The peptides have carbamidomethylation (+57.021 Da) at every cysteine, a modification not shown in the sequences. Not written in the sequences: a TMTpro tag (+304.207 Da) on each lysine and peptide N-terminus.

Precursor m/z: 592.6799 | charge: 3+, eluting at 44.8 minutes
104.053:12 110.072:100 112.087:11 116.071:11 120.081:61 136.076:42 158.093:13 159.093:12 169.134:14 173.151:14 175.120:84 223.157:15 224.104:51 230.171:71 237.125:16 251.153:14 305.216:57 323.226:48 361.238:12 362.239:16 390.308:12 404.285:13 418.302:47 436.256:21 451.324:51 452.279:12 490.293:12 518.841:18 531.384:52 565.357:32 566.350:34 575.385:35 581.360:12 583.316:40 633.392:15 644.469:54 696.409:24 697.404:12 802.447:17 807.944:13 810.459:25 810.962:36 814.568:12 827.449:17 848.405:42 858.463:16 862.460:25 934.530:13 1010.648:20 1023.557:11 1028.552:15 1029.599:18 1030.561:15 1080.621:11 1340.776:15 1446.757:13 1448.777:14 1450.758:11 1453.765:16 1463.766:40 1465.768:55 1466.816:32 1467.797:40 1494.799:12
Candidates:
- MFLMLDNKR: 0.98
Modified residues: only the fixed ones | Share of listed intensity explained: 20% | Protein: Signal transducer and activator of transcription 1 (Stat1, P42225) | Location: 202-210 | Species: Mus musculus | Stretches of unproven order: F2-L3, L5-D6, N7-K8
Ion assignments:
y1	175.120
F immonium	120.081
intact tag	305.216
b3	696.409
b1	436.256
b4	827.449
y8	1340.776
y1-NH3	158.093
M immonium	104.053
y3^2	361.238
R-NH3 immonium	112.087
y6	1080.621

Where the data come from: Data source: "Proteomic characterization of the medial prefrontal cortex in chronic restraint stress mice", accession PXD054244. The specimen is from Mus musculus. The sample: material: medial prefrontal cortex. Protein cleavage by trypsin. MS used: Orbitrap Fusion Lumos.